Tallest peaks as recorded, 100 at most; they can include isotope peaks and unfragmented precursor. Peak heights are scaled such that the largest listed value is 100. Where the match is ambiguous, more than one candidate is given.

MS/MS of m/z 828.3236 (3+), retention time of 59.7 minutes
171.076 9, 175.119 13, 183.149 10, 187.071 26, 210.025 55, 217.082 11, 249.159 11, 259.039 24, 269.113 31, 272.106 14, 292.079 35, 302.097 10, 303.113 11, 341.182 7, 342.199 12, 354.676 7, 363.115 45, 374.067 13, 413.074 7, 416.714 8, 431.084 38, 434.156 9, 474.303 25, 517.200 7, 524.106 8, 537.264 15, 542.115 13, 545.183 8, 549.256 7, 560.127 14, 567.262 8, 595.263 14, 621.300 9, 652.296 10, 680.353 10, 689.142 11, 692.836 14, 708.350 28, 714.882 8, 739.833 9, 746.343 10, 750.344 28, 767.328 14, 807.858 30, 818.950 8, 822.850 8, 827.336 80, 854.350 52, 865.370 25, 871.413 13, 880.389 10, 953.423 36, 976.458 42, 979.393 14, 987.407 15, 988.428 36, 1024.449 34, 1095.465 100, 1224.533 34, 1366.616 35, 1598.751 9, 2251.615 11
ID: C(pyrocam)DDGEM(ox)QYEDHKPIC(cam)SHLYS, 0.35
Labelled peaks:
269.113	y2
976.458	y8
621.300	y10 2+
259.039	b2
374.067	b3
431.084	b4
560.127	b5
880.389	y14-NH3 2+
953.423	y15-H2O 2+
413.074	b4-H2O
542.115	b5-H2O
689.142	b6-H2O
302.097	internal DGE
595.263	internal PIC(cam)SH
708.350	internal PIC(cam)SHL

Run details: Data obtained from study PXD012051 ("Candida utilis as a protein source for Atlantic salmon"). The sample analysed here came from Salmo salar. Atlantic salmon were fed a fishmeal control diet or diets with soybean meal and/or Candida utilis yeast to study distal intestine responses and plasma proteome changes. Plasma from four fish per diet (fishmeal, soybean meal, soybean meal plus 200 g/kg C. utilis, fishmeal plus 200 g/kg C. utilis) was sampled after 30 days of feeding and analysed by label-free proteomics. Conditions of this sample: material: blood plasma. Enzymatic digestion was performed using trypsin. What were the spectra measured on? Q Exactive.